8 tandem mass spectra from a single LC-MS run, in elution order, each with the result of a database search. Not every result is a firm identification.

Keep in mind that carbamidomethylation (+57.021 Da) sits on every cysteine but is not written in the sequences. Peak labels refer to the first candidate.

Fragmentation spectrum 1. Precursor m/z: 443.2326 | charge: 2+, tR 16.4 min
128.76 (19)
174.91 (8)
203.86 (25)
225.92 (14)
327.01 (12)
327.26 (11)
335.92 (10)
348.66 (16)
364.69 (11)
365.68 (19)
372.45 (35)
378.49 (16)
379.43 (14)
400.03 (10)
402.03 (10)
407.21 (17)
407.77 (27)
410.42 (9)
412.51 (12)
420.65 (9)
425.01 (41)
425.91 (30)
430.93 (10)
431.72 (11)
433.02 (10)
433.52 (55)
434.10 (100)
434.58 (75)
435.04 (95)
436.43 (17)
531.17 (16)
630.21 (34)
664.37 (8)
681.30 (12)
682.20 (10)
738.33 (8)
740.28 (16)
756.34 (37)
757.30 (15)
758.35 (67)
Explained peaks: no assignments
Peptide call: unidentified

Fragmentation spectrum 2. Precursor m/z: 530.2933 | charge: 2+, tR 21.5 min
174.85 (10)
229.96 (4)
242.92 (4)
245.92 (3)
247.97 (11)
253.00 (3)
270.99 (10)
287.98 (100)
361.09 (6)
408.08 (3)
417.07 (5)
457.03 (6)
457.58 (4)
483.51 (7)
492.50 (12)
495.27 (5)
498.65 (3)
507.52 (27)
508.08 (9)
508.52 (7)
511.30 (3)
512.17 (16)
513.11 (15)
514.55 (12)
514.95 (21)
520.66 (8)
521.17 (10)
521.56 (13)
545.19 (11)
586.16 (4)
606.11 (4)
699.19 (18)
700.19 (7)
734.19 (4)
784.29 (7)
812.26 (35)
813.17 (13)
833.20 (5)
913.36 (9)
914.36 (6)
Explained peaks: y2 +TK = 247.97, y3 +I = 361.09, y5 +AL = 545.19, b5 = 514.95, b6 +A = 586.16, b7 +L = 699.19, b8 +I = 812.26, b9 +T = 913.36, y2-18 = 229.96, a8 = 784.29, precursor-18^2+ = 521.17, b8 isotope = 813.17, b9 isotope = 914.36
Peptide call: RGEGDALITK - 75%; or none of these - 25%

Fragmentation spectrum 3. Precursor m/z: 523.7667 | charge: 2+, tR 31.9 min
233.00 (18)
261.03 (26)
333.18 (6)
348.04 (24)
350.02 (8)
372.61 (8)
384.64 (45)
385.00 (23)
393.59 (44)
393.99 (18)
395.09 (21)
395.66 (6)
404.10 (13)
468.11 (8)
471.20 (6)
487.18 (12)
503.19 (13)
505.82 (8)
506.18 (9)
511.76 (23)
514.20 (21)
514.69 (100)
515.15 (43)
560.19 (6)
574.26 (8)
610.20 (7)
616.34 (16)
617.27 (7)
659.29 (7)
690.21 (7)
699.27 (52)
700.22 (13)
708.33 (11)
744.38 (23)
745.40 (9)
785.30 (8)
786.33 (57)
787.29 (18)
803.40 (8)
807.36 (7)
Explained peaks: y3 +TGR = 333.18, y5 +GP = 487.18, y7 +PD = 699.27, y7^2+ = 350.02, y8 +S = 786.33, y8^2+ = 393.59, b2 +LF = 261.03, b3 +S = 348.04, b5 +PD = 560.19, b6 +G = 617.27, y8-18^2+ = 384.64, a2 = 233.00, precursor-18^2+ = 514.69, y7 isotope = 700.22, y8 isotope = 787.29
Peptide call: LFSPDGPTGR - 80%; or none of these - 20%

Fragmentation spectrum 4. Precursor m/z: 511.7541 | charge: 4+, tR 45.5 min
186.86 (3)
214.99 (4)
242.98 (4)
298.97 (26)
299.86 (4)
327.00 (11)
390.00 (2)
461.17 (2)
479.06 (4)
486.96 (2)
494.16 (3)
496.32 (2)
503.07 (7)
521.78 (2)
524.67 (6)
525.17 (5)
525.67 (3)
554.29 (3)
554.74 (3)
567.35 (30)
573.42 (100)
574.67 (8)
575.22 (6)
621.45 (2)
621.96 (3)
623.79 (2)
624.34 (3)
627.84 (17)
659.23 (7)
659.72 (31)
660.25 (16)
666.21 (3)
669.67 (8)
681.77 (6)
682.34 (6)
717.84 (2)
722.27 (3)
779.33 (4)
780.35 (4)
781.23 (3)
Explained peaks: y16^3+ = 573.42, y17^3+ +Y = 627.84, b2 +YY = 327.00, b11^2+ = 660.25, a2 = 298.97
Peptide call: YYGVQFHPEVVHTPDGAK - 75%; or none of these - 25%

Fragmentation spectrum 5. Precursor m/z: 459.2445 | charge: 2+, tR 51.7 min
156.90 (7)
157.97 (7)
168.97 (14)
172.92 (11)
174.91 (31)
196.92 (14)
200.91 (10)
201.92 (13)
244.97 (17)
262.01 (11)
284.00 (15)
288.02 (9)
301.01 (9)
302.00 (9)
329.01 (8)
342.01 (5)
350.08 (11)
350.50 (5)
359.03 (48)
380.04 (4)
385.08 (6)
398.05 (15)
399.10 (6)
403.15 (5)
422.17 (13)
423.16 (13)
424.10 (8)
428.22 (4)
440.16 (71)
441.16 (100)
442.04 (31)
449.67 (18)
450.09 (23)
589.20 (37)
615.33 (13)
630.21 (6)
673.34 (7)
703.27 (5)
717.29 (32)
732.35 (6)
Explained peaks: y1 +R = 174.91, y2 +L = 288.02, y3 +D = 403.15, y4 +W = 589.20, y5 +Q = 717.29, y5^2+ = 359.03, b2 +SL = 200.91, b3 +Q = 329.01, b5 +WD = 630.21, y1-18 = 156.90, y3-18 = 385.08, a2 = 172.92, a3 = 301.01, precursor-18^2+ = 450.09
Peptide call: SLQWDLR - 80%; or none of these - 20%

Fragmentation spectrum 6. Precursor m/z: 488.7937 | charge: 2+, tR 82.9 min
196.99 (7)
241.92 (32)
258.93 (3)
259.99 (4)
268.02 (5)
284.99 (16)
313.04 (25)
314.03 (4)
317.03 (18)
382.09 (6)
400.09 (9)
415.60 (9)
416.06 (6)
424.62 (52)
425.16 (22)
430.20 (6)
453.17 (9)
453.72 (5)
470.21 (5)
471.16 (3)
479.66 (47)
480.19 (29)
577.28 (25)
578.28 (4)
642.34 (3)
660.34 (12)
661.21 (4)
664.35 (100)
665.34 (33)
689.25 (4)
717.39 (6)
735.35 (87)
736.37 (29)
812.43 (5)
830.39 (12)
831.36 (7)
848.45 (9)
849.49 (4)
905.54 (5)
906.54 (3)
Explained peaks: y2 +IK = 259.99, y4 +VA = 430.20, y5 +F = 577.28, b4 = 400.09, b7 +FVA = 717.39, b8 +I = 830.39, y6-18 = 660.34, b4-18 = 382.09, b8-18 = 812.43, a7 = 689.25, precursor-18^2+ = 479.66, y5 isotope = 578.28, y6-18 isotope = 661.21, b8 isotope = 831.36
Peptide call: LGQTFVAIK - 65%; or AGPVKTYLK - 10%; or none of these - 25%

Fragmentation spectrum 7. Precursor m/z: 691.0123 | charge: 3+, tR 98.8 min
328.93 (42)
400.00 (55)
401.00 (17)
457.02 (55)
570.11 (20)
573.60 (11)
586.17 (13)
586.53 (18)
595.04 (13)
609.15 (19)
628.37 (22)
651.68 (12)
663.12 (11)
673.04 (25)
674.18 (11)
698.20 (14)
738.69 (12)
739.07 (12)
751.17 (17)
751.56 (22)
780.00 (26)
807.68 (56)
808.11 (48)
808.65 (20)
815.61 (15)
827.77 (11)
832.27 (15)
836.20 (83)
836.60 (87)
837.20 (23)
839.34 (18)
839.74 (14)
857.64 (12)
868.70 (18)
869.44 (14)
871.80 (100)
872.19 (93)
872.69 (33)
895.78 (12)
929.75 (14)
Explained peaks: y3 +PGR = 328.93, y4 +A = 400.00, y5 +G = 457.02, y6 +I = 570.11, y7 +Q = 698.20, b10^2+ = 586.53, b11^2+ +M = 651.68, b13^2+ +AQ = 751.56, b14^2+ +I = 807.68, b15^2+ +G = 836.60, b16^2+ +A = 871.80, y4 isotope = 401.00
Peptide call: HDSLYELEIAMAQIGAPGR - 90%
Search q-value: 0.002
Protein match: IMP dehydrogenase (A4U53_05120, A0A179BI84)
Position in protein: 777-795

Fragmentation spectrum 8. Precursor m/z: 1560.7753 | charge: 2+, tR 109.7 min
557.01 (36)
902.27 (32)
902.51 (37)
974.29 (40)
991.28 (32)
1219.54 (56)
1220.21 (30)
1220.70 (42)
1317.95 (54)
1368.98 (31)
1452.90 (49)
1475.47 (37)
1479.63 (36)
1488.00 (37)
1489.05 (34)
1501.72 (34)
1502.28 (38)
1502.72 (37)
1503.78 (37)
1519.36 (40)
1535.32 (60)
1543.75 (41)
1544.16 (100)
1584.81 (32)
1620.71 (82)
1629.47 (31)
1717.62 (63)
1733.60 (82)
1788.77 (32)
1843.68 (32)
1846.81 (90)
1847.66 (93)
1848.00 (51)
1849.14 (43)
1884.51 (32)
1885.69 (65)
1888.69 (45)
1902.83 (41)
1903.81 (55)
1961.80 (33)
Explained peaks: y18 = 1846.81, b10 = 991.28, b14 = 1501.72, b18 = 1902.83, b9-18 = 902.51, b15-18 = 1584.81, y18 isotope = 1847.66, b18 isotope = 1903.81
Peptide call: ATITLEGAYAPWNLTNADGTLGGFEPELAK - 45%; or none of these - 55%

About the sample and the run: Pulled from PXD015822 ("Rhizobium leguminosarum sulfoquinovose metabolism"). The sample material stems from Rhizobium cf. leguminosarum. Experimental condition: material: whole cell lysate; treatment: sulfoquinovose. For digestion, trypsin was used. Measured on LTQ Orbitrap Elite (CID). The fragment scans are low resolution (about ±0.5 m/z).